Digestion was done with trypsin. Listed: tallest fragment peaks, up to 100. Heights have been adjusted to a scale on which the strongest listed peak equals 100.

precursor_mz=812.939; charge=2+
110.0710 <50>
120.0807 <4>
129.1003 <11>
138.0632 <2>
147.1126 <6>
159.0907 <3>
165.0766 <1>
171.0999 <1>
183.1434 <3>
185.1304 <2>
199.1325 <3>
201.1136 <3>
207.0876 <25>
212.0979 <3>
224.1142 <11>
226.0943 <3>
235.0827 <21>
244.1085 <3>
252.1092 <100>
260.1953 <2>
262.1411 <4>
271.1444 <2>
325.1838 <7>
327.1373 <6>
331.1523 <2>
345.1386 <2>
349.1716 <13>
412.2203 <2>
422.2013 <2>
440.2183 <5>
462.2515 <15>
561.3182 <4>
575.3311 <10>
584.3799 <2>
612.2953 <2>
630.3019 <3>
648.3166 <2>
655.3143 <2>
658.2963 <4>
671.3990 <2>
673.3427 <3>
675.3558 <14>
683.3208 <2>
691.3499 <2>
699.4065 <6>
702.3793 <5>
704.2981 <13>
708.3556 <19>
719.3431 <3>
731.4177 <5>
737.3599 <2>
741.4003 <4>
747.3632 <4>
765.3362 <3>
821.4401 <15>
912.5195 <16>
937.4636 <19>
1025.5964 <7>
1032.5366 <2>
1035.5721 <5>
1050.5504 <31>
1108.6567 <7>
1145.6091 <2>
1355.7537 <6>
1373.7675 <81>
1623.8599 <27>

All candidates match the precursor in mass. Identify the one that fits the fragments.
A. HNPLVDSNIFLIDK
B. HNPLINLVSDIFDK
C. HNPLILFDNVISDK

HNPLILFDNVISDK, choice C. b and y ions matched: 6 for A, 8 for B and 10 for C.

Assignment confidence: 0.99
Peak assignments: 110.0710: imm(H), 120.0807: imm(F), 147.1126: y1, 224.1142: a2, 235.0827: b2-NH3, 252.1092: b2, 262.1411: y2, 331.1523: b3-H2O, 349.1716: y3, 462.2515: b4, 561.3182: y5, 575.3311: b5, 584.3799: int. PLILF, 699.4065: int. PLILFD, 937.4636: y8, 1032.5366: y9-H2O, 1050.5504: y9, 1145.6091: b10-H2O, 1355.7537: y12-H2O, 1373.7675: y12